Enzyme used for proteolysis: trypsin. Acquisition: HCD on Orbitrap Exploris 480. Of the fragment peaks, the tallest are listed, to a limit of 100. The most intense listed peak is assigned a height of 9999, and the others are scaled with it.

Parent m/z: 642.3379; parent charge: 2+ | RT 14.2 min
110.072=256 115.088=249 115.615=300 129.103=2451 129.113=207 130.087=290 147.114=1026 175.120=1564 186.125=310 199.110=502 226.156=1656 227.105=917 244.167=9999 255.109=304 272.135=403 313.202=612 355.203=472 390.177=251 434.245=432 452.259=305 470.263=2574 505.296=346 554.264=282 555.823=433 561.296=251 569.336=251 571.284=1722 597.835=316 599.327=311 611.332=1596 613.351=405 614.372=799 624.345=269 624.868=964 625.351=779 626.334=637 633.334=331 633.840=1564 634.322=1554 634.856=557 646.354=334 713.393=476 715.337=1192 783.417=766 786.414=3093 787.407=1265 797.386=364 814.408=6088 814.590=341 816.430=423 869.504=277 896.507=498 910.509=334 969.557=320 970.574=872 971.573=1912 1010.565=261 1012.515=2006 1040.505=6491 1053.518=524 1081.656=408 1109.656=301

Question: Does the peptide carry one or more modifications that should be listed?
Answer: Nope.

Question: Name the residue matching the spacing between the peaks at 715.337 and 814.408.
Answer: The residue matching the gap of 99.071 is valine (V), residue mass 99.068.

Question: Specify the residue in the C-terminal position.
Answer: K (lysine).

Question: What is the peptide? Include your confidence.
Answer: RDLADSGVPEPK - 99%

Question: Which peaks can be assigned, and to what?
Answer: y(1)-H2O 129.103, a(1) 129.113, y(1)-NH3 130.087, y(1) 147.114, int(PE-CO) 199.110, y(2)-H2O 226.156, int(PE) 227.105, y(2) 244.167, b(2)-NH3 255.109, b(2) 272.135, y(3)-H2O 355.203, y(4)-H2O 452.259, y(4) 470.263, b(5)-NH3 554.264, y(5) 569.336, b(5) 571.284, prec-H2O²⁺ 633.334, y(7) 713.393, b(7) 715.337, a(8) 786.414, b(8)-NH3 797.386, b(8) 814.408, y(10) 1012.515, b(10) 1040.505

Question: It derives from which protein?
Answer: endopeptidase La (SAMN02745219_00817, A0A1M6D3Z8, Desulfofundulus thermosubterraneus), residues 269 to 280.

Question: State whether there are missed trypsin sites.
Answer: 1, located after R1.

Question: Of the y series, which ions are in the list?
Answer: y1, y2, y4, y5, y7 and y10.